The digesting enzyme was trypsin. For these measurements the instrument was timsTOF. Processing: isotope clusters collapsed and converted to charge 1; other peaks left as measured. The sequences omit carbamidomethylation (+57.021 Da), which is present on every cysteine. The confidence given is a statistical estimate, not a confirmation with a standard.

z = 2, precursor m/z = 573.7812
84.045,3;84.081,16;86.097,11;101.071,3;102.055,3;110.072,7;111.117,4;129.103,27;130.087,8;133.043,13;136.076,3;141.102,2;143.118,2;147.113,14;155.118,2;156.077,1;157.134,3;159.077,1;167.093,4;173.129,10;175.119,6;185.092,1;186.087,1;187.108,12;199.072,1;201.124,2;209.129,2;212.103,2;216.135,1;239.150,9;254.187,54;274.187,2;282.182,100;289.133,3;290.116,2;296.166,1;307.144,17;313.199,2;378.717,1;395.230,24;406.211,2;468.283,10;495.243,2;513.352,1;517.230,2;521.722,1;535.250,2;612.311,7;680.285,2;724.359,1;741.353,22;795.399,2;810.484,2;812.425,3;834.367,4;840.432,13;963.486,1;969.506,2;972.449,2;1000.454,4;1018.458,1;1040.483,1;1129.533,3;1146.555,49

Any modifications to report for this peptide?
No reportable modification.

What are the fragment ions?
ion	m/z
imm E-H2O	84.045
imm K-NH3	84.081
imm E	102.055
y1-H2O	129.103
y1-NH3	130.087
imm C(cam)	133.043
y1	147.113
b2	212.103
y2-H2O	289.133
y2-NH3	290.116
y2	307.144
y3	406.211
y4	535.250
b6	612.311
b7	741.353
b9	1000.454
prec	1146.555

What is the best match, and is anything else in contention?
1) NPKGNTEVCK, 0.99

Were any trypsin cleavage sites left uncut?
The enzyme failed to cut after K3, giving a count of 1.

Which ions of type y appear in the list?
y1, y2, y3 and y4.